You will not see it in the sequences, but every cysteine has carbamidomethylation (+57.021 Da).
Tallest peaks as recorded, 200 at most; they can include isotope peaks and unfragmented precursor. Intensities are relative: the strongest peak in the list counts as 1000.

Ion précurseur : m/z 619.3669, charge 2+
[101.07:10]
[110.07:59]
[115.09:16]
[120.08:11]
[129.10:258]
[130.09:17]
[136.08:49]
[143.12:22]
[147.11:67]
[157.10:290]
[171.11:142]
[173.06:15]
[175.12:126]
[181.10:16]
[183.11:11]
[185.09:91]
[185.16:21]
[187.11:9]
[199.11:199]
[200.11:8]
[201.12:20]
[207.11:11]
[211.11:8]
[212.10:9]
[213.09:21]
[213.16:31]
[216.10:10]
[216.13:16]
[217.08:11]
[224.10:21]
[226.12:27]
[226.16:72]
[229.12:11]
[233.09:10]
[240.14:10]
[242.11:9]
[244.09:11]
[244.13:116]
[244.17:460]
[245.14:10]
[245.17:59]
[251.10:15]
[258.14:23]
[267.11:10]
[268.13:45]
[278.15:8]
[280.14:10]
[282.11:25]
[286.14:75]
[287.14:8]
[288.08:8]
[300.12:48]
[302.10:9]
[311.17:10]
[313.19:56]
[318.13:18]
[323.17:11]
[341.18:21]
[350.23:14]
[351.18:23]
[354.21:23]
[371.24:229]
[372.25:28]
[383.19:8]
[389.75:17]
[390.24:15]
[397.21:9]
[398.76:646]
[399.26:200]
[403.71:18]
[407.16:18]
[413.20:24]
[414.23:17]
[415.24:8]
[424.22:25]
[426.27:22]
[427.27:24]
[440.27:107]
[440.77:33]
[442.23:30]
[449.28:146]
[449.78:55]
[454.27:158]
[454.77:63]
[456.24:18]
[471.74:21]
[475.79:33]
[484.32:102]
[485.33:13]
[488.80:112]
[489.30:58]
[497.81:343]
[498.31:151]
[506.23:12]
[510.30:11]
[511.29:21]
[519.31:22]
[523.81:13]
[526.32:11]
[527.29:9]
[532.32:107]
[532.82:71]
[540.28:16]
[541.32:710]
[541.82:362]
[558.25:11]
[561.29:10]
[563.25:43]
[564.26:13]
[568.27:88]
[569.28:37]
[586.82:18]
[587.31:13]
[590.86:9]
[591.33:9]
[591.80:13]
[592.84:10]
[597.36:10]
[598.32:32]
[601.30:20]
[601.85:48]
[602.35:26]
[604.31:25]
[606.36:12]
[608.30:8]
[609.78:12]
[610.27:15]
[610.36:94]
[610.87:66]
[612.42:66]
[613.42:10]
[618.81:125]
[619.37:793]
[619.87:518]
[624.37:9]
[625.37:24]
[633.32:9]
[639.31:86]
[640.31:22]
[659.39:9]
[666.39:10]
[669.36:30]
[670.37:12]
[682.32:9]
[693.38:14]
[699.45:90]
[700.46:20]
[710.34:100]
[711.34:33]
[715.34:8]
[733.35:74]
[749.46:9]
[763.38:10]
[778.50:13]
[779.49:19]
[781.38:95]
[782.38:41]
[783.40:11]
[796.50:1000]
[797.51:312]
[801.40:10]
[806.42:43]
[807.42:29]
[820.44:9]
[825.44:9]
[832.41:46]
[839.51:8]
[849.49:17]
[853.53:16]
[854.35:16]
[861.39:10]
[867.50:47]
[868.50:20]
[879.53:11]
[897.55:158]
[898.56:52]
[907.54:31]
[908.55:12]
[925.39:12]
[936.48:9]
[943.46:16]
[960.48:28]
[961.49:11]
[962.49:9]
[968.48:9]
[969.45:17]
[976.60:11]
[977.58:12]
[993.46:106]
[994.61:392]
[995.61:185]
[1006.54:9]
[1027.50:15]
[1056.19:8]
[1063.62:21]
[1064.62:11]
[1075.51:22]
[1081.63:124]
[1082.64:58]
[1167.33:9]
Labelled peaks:
175.12 → y1
371.24 → y3
484.32 → y4
612.42 → y5
699.45 → y6
350.23 → y6(2+)
796.50 → y7
398.76 → y7(2+)
897.55 → y8
449.28 → y8(2+)
497.81 → y9(2+)
1081.63 → y10
541.32 → y10(2+)
590.86 → y11(2+)
157.10 → b2
244.13 → b3
341.18 → b4
442.23 → b5
867.50 → b9
1063.62 → b11
354.21 → y3-NH3
778.50 → y7-H2O
389.75 → y7-H2O(2+)
390.24 → y7-NH3(2+)
440.27 → y8-H2O(2+)
976.60 → y9-H2O
977.58 → y9-NH3
488.80 → y9-H2O(2+)
226.12 → b3-H2O
323.17 → b4-H2O
424.22 → b5-H2O
608.30 → b7-H2O
849.49 → b9-H2O
129.10 → a2
216.13 → a3
313.19 → a4
610.36 → p-H2O(2+)
171.11 → PT-CO internal
181.10 → PT-H2O internal
185.09 → SP internal
187.11 → VS internal
199.11 → PT internal
268.13 → SPT-H2O internal
286.14 → SPT internal
383.19 → SPTP internal
426.27 → PSKI internal
511.29 → PTPSK internal
624.37 → PTPSKI internal
200.11 → PT internal 13C
287.14 → SPT internal 13C
372.25 → y3 13C
399.26 → y7(2+) 13C
440.77 → y8-H2O(2+) 13C
449.78 → y8(2+) 13C
485.33 → y4 13C
489.30 → y9-H2O(2+) 13C
498.31 → y9(2+) 13C
541.82 → y10(2+) 13C
613.42 → y5 13C
700.46 → y6 13C
797.51 → y7 13C
868.50 → b9 13C
898.56 → y8 13C
1064.62 → b11 13C
1082.64 → y10 13C
Putative peptide: GVSPTPSKIPVR [very strong, 99%]
Modifications: none
Calculated mass: 1236.7190 Da
Precursor error: +0.2 ppm
Explained intensity: 56%
Bond coverage: 10 of 11
Order taken from the database: P10-V11

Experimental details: The sample: run type: standard. How were the ions fragmented? By HCD. Origin: chemical peptide synthesis.